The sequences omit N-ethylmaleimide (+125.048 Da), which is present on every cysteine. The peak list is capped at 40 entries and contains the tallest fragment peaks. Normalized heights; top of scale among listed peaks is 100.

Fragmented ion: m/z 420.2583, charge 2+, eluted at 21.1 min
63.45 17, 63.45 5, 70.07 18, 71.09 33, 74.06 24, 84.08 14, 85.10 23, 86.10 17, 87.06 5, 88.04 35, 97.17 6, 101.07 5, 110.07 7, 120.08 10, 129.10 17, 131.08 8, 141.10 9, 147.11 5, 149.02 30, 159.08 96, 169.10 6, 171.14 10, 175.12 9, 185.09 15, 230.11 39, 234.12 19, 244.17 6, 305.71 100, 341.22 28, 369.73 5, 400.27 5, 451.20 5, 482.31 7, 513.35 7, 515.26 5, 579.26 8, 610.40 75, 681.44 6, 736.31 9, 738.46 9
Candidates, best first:
* TGAPLRPK, probability 99%
Modifications: none
Elemental formula: C37H66N12O10
Theoretical neutral mass: 838.5025 Da
Explained intensity: 65%
Bonds covered: 7 of 7
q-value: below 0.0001
Species: Drosophila melanogaster
Measured neutral mass: 838.502 Da
Explained peaks: {"147.11": "y1 +K", "244.17": "y2 +P", "400.27": "y3 +R", "513.35": "y4 +L", "610.40": "y5 +P", "305.71": "y5++", "681.44": "y6 +A", "341.22": "y6++", "738.46": "y7 +G", "369.73": "y7++", "159.08": "b2 +TG", "230.11": "b3 +A", "129.10": "y1-H2O", "74.06": "a1", "131.08": "a2", "141.10": "int AP-CO", "169.10": "int AP", "70.07": "Imm-P", "84.08": "Imm-K-NH3", "86.10": "Imm-L/I"}

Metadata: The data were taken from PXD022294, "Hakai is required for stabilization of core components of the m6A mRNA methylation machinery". Organism of origin: Drosophila melanogaster. Conditions of this sample: strain: S2R+; material: cells; genotype: control knockdown (lacZ dsRNA). Proteins were digested with trypsin. Recorded with HCD fragmentation (instrument: Q Exactive Plus).